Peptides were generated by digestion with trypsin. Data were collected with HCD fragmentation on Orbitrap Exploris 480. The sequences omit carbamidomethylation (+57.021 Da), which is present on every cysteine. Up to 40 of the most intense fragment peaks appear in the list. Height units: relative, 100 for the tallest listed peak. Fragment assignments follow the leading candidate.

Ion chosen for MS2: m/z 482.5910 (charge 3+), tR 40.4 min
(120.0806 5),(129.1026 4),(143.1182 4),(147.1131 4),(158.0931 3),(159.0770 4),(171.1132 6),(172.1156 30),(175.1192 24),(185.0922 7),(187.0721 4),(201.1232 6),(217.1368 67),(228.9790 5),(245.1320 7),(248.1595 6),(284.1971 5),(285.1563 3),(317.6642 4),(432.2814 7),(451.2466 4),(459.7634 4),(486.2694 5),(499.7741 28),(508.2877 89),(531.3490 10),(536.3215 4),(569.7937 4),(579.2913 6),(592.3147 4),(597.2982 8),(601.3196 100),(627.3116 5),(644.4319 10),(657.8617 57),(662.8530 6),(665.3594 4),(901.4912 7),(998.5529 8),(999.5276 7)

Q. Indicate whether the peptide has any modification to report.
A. Modifications to report: none.

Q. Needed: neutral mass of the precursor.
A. (m/z − 1.00728) × 3 = 1444.751 Da.

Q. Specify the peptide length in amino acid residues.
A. Residues: 12.

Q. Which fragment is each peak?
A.
* 601.3196 = y10++
* 508.2877 = y8++
* 217.1368 = a2
* 657.8617 = y11++
* 499.7741 = y8-NH3++
* 175.1192 = y1
* 245.1320 = b2
* 901.4912 = y7-NH3
* 171.1132 = int. LG
* 120.0806 = immonium F
* 143.1182 = int. LG-CO
* 451.2466 = y7-NH3++
* 159.0770 = int. GE-CO
* 459.7634 = y7++
* 187.0721 = int. GE
* 592.3147 = y10-H2O++
* 536.3215 = y4
* 665.3594 = y5
* 158.0931 = y1-NH3

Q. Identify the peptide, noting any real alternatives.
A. MLGEPPREFTIR - 99%

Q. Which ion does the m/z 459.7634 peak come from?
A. Assignment for m/z 459.7634: y7++, i.e. the last 7 residues (PREFTIR), charge 2+.

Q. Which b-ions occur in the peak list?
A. b2.

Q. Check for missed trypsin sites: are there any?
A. n = 1; after R7.

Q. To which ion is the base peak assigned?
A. The peak at m/z 601.3196 is assigned to y10++, which represents the last 10 residues (GEPPREFTIR), charge 2+.